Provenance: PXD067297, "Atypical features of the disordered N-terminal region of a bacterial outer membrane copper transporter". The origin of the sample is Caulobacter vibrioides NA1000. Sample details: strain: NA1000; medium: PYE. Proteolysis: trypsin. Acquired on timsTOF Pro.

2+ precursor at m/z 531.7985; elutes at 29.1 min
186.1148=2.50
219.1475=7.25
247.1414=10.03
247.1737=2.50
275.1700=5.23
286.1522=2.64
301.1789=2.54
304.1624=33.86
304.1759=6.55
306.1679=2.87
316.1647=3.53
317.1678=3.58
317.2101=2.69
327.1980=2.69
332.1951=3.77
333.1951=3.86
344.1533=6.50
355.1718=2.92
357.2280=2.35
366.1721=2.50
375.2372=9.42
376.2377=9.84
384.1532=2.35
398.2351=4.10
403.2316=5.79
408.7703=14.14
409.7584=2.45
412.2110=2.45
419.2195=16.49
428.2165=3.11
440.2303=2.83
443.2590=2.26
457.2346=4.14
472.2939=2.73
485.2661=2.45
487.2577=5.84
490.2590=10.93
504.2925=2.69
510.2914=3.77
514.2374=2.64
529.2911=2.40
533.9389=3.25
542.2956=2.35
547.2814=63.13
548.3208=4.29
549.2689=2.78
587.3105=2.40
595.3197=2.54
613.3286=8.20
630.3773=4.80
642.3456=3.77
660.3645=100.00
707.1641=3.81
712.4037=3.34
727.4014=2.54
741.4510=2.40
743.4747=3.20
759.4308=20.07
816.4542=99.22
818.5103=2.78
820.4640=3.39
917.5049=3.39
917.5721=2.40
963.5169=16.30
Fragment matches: 275.1700: y3 | 332.1951: y4 | 419.2195: y5 | 490.2590: y6 | 547.2814: y7 | 660.3645: y8 | 759.4308: y9 | 816.4542: y10 | 963.5169: y11 | 247.1414: b2 | 304.1624: b3 | 403.2316: b4 | 642.3456: y8-H2O | 286.1522: b3-H2O | 219.1475: a2 | 375.2372: a4 | 327.1980: internal GVIG
Proposed sequence: VFGVIGASGAGK (0.99)
Modifications: none
Precursor error: -4.2 ppm
Bond coverage: 9 of 11
Protein match: Methionine import ATP-binding protein MetN (metN, Q9A502)
Protein positions: 31-42
Protein's organism: Caulobacter vibrioides
Observed mass: 1061.582 Da
Peptide ends: one end was not made by the enzyme